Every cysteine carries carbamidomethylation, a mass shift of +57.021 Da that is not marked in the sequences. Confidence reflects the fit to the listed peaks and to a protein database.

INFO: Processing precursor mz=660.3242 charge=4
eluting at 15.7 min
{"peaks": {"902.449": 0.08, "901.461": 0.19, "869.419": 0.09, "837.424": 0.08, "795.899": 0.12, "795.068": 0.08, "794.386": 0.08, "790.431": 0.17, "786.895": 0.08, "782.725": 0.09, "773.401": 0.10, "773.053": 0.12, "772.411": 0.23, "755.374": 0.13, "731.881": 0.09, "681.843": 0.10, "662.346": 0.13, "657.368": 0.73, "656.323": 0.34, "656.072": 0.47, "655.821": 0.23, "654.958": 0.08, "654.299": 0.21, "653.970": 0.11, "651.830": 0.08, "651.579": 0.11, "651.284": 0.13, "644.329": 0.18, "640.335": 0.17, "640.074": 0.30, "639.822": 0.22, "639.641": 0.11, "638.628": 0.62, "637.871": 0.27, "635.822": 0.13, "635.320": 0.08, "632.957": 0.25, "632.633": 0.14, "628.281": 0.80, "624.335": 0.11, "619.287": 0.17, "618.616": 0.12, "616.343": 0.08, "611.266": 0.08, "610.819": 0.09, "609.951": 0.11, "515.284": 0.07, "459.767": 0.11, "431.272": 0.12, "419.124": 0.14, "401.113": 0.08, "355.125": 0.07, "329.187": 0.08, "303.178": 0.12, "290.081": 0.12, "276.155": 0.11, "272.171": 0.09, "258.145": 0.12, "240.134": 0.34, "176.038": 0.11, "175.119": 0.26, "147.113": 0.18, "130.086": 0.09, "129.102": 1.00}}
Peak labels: 147.113 is y1 | 276.155 is y2 | 662.346 is y5 | 790.431 is y6 | 459.767 is y7++ | 624.335 is y10++ | 681.843 is y11++ | 795.899 is y13++ | 869.419 is y14++ | 794.386 is y19+++ | 258.145 is b2 | 515.284 is b4 | 644.329 is b5 | 901.461 is b7 | 129.102 is y1-H2O | 130.086 is y1-NH3 | 772.411 is y6-H2O | 773.401 is y6-NH3 | 786.895 is y13-H2O++ | 240.134 is b2-H2O | 655.821 is precursor-H2O++++ | 656.072 is precursor-NH3++++ | 656.323 is precursor-NH3++++ 13C
Interpretation: EKKEEEKM[Oxidation]EVDEAEKKEEKEK (99%)
Formula: C109H184N28O45S; Calculated mass: 2637.2691 Da; Error: -0.5 ppm; Source protein: 26S proteasome non-ATPase regulatory subunit 1 (PSMD1, Q99460); Taxon: Homo sapiens; Precursor neutral mass: 2637.268 Da

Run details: The sample under study is from Homo sapiens. Experimental condition: clinical group: histologically normal; time: fetal; material: gut; extract: basic reversed-phase peptide fractionation; method: basic reversed-phase fractionation, LTQ Orbitrap Elite; fraction: 13. Digested with trypsin. Precursor fragmentation: HCD.